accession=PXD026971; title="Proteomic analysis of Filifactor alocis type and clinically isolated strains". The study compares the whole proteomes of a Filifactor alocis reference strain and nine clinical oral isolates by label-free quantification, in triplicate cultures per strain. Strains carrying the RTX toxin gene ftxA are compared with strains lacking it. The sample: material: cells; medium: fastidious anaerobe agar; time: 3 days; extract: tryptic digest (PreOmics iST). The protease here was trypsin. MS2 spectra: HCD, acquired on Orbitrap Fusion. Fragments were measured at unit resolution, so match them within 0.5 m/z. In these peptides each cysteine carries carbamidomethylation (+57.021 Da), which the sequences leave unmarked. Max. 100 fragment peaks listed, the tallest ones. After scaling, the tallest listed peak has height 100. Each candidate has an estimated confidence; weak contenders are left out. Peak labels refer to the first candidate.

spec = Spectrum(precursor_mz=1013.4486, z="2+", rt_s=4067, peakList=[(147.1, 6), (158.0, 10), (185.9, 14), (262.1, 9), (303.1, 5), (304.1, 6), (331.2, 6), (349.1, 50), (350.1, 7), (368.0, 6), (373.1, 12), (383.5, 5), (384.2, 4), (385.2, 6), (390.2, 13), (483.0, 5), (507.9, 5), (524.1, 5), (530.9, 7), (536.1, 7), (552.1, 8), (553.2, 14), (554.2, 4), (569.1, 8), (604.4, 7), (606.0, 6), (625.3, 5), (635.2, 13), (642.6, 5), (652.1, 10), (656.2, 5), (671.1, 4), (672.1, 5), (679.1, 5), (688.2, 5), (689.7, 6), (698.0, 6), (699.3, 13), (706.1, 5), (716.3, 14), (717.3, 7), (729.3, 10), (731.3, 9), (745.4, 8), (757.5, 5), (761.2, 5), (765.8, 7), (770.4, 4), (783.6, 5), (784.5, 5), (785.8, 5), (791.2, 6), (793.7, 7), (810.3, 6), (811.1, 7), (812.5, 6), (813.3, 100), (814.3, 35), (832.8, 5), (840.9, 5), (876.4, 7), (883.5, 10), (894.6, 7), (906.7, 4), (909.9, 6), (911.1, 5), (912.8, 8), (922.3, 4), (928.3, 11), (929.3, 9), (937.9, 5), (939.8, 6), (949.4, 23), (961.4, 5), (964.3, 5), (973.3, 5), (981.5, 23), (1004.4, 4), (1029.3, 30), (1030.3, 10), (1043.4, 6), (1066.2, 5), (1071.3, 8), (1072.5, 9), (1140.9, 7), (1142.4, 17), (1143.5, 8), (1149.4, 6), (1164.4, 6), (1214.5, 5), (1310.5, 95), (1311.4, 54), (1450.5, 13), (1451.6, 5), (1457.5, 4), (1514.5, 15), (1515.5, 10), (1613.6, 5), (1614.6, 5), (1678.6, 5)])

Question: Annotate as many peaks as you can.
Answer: 813.3 is y6 or b7, 1310.5 is y11 or b12, 349.1 is b3, 1029.3 is y8, 1142.4 is y9, 1514.5 is y13, 716.3 is y5 or b6, 553.2 is y4, 185.9 is b2, 390.2 is y3, 699.3 is b6-NH3 or y5-NH3, 373.1 is y3-NH3, 928.3 is y7, 729.3 is y12²⁺, 1030.3 is y8 isotope, 1515.5 is y13 isotope, 158.0 is a2, 262.1 is y2, 1143.5 is y9 isotope, 552.1 is b5-NH3, 569.1 is b5, 536.1 is y4-NH3, 350.1 is b3 isotope, 147.1 is y1, 331.2 is b3-H2O, 688.2 is a6, 1004.4 is precursor-H2O²⁺, 554.2 is y4 isotope, 1457.5 is y12

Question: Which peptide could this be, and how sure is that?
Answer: NAYYGM(+15.99)PALTDPYYQDK
Confidence: 0.99

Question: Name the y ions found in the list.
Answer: y1, y2, y3, y4, y7, y8, y9, y12 and y13.